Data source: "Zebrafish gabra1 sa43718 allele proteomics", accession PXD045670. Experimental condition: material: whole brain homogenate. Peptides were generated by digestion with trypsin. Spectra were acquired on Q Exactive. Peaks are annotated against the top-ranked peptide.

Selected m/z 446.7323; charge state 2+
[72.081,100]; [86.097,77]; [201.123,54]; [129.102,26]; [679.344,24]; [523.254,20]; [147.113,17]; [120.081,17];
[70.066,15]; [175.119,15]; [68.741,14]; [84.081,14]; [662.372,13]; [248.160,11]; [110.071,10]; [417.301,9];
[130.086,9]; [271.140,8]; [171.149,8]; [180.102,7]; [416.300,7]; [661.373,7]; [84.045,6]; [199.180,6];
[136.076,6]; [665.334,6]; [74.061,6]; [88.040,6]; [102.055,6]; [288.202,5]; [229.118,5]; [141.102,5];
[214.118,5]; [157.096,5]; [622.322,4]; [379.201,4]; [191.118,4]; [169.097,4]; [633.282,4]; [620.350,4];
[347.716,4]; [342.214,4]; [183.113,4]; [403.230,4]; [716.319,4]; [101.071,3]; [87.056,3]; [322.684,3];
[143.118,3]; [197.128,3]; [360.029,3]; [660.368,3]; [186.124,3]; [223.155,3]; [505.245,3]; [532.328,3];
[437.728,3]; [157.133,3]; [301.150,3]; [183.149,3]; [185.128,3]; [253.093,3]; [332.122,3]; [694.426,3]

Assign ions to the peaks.
- imm. V, 72.081
- imm. T, 74.061
- imm. K-NH3, 84.081
- a2, 87.056
- y1-H2O, 129.102
- y1-NH3, 130.086
- y1, 147.113
- a3, 186.124
- b3, 214.118
- y2, 248.160
- b4, 271.140
- internal GVGS, 301.150
- y3, 379.201
- precursor-H2O 2+, 437.728
- y5-H2O, 505.245
- y5, 523.254
- y6, 622.322
- y7, 679.344

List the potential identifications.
{"GGVGVGSMTK": "99%"}

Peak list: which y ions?
y1, y2, y3, y5, y6 and y7.